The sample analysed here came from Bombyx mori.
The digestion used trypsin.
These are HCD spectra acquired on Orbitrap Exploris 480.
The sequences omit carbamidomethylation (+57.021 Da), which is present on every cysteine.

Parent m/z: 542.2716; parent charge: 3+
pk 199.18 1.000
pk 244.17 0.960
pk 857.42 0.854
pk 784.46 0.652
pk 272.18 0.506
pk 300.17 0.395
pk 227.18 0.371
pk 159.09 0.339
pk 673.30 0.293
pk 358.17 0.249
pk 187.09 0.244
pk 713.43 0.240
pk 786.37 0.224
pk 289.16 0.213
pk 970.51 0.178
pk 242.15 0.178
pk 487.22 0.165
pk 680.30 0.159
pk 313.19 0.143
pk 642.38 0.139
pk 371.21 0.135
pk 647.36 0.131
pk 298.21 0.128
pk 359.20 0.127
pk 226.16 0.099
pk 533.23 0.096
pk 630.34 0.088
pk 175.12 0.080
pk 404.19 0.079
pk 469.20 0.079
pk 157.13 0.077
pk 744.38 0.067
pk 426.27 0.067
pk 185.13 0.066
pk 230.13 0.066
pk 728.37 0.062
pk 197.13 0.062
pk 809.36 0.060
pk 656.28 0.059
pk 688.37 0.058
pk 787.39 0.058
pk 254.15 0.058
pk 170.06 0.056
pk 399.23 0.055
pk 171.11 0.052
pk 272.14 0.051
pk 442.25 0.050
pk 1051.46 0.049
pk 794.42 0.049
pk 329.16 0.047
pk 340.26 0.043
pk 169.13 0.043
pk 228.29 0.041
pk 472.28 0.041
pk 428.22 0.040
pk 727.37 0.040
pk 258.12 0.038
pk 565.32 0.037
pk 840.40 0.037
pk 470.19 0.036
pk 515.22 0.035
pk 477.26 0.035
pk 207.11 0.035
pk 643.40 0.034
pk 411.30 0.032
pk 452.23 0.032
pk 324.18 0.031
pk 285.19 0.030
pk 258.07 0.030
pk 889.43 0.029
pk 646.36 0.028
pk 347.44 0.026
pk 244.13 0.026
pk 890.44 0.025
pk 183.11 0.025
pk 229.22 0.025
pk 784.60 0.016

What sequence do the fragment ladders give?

Precursor at m/z 542.2716 and 3+, hence neutral mass 1623.793 Da.

Here is the y series, read from the C-terminus and starting from water plus a proton (19.018):
y1 175.12: +156.10 = R
y2 289.16: +114.04 = N
y3 404.19: +115.03 = D
y4 533.23: +129.04 = E
y5 680.30: +147.07 = F
y6 809.36: +129.06 = E
y? 1051.46: +242.10 = possibly N + Q (order not shown)
MH+ exceeds the last y ion by 573.34, corresponding to a gap, not read here

We read the b series from the N-terminus, starting from a proton (1.007):
b2 227.18: +226.17 = a gap consistent with L/I + L/I
b3 340.26: +113.08 = L/I
b4 411.30: +71.04 = A

Across the two ladders, b 411.30 to the complement of y 1051.46: 163.05 = Y

What the steps support is <gap 226.17>LAY<gap 242.10>EFEDNR; they leave the rest open. Read L as L or I.

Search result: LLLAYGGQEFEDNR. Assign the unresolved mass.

The gap of 226.17 is LL, calculated 226.168.
The gap of 242.10 is GGQ, calculated 242.102.
Whole peptide: calculated 1623.789 Da, measured 1623.793.

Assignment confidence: very strong
Fragment annotation: 175.12 y1 | 289.16 y2 | 404.19 y3 | 533.23 y4 | 680.30 y5 | 809.36 y6 | 469.20 y7(2+) | 1051.46 y9 | 227.18 b2 | 340.26 b3 | 411.30 b4 | 272.14 y2-NH3 | 515.22 y4-H2O | 199.18 a2 | 298.21 LLA internal
Probable second peptide in the scan: LWAAVAIDPK/2 at m/z 542.32, with 244.17 y2 | 300.17 b2 | 359.20 y3 | 371.21 b3 | 442.25 b4 | 472.28 y4 | 642.38 y6 | 784.46 y8